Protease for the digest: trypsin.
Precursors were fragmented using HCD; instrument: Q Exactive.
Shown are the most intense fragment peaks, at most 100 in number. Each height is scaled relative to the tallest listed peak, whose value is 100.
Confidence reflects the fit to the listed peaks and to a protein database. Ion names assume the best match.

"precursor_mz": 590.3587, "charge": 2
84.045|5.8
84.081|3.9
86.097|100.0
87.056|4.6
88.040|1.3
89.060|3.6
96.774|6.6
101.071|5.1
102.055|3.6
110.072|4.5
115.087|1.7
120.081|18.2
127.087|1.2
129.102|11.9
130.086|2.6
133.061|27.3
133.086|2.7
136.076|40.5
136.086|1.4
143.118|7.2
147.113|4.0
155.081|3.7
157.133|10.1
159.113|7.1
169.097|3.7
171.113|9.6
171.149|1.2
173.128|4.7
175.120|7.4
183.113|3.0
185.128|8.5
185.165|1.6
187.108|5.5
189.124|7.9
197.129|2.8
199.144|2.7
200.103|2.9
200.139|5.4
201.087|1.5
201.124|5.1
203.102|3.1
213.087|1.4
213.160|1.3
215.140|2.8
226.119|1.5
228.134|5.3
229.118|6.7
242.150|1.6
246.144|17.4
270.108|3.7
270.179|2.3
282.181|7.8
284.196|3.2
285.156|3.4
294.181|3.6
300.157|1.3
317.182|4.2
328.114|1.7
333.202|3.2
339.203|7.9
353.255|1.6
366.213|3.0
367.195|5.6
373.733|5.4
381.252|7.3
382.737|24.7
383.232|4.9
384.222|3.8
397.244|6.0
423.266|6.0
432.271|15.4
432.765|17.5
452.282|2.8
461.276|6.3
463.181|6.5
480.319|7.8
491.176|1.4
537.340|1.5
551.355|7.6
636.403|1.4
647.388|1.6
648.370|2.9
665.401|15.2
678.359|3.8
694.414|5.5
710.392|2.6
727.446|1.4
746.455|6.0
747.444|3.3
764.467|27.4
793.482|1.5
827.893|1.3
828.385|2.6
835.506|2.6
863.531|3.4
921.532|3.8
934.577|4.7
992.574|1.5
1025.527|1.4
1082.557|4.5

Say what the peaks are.
133.06  y(1) +N
246.14  y(2) +L
317.18  y(3) +A
228.13  b(2) +QV
285.16  b(3) +G
384.22  b(4) +V
665.40  b(7) +PAL
764.47  b(8) +V
863.53  b(9) +V
934.58  b(10) +A
229.12  y(2)-17
300.16  y(3)-17
366.21  b(4)-18
367.20  b(4)-17
647.39  b(7)-18
648.37  b(7)-17
746.46  b(8)-18
747.44  b(8)-17
101.07  a(1)
200.14  a(2)
270.18  internal-VVA
282.18  internal-PAL
284.20  internal-ALV
381.25  internal-VPAL
480.32  internal-PALVV
551.36  internal-PALVVA
84.05  imm. Q-17
86.10  imm. L/I
87.06  imm. N

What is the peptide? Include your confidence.
QVGVPALVVALN - very strong, 99%

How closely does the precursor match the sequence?
Against the calculated m/z of 590.3584, the error is +0.5 ppm.

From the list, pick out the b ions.
b2, b3, b4, b7, b8, b9 and b10.